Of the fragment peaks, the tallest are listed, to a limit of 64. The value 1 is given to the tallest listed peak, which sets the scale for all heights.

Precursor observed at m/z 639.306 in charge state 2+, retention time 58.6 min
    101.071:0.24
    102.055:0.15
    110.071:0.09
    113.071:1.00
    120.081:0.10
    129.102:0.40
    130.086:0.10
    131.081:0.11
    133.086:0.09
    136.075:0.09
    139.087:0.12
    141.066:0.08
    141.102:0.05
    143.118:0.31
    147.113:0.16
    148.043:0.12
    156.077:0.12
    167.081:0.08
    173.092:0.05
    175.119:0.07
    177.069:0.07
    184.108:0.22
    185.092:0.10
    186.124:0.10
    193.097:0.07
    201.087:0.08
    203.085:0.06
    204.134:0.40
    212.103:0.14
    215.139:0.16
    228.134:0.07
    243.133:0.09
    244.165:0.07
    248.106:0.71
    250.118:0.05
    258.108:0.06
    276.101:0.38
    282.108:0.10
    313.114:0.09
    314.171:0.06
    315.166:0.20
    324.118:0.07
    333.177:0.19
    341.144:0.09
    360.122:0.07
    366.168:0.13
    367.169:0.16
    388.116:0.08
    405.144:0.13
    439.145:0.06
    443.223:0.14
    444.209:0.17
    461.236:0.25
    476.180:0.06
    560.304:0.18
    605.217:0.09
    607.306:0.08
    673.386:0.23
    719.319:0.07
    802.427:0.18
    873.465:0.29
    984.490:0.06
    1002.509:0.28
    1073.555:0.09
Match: [+57.0215]-M[+15.9949]AEAELVQEGK (probable, 85%)
Modified residues: carbamidomethylation on the N-terminus and oxidation on M1
Elemental formula: C52H88N14O21S
Theoretical neutral mass: 1276.5969 Da
Intensity explained: 61%
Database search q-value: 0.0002
Organism: Homo sapiens
Measured neutral mass: 1276.597 Da
Order not fixed by the main ion series: none
Annotation:
147.113	y(1)
204.134	y(2)
333.177	y(3)
461.236	y(4)
560.304	y(5)
673.386	y(6)
802.427	y(7)
873.465	y(8)
1002.509	y(9)
1073.555	y(10)
276.101	b(2)
405.144	b(3)
476.180	b(4)
605.217	b(5)
129.102	y(1)-H2O
130.086	y(1)-NH3
186.124	y(2)-H2O
315.166	y(3)-H2O
443.223	y(4)-H2O
444.209	y(4)-NH3
984.490	y(9)-H2O
212.103	b(2)-CH4SO
341.144	b(3)-CH4SO
177.069	a(1)
248.106	a(2)
607.306	precursor-CH4SO 2+
173.092	int AE-CO
201.087	int AE
215.139	int EL-CO
228.134	int VQ
243.133	int EL
258.108	int QE
314.171	int AEL
101.071	Q immonium
102.055	E immonium

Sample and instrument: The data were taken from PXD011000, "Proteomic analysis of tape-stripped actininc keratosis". organism=Homo sapiens. Conditions of this sample: material: skin stratum corneum (tape strip); clinical group: actinic keratosis lesion. The peptides result from digestion with trypsin. Acquisition details: instrument Q Exactive, fragmentation HCD.